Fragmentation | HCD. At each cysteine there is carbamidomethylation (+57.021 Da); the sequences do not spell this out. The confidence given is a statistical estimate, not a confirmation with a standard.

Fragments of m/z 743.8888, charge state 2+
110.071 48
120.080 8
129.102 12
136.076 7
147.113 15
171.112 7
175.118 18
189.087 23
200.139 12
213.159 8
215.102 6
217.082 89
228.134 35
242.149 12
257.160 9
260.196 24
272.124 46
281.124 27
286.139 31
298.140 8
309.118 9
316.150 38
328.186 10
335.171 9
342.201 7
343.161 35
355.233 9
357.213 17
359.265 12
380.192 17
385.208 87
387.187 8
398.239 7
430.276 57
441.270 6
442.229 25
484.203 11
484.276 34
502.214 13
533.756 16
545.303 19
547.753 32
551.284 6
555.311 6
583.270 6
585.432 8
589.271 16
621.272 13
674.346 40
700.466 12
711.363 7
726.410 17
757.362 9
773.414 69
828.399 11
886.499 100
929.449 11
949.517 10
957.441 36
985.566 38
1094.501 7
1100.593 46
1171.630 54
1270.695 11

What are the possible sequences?
SEVADVLVEDGVVR
Match confidence: 99%

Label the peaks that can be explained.
886.50 y8, 217.08 b2, 385.21 internal VADV, 773.41 y7, 430.28 y4, 1171.63 y11, 272.12 internal DGV, 1100.59 y10, 674.35 y6, 985.57 y9, 316.15 b3, 484.28 y9-18(2+), 286.14 internal VAD, 189.09 a2, 545.30 y5, 175.12 y1, 502.21 b5, 484.20 b5-18, 1270.70 y12, 328.19 internal DVL, 257.16 y2-17, 213.16 internal VL, 298.14 b3-18, 387.19 b4, 171.11 internal VA, 342.20 internal LVE, 215.10 internal DV, 441.27 internal VLVE, 583.27 b6-18

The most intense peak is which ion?
The ion y8 accounts for m/z 886.499: the last 8 residues (LVEDGVVR), charge 1+.

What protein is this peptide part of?
Dihydropyrimidinase (DPYS, Q14117), residues 20 to 33.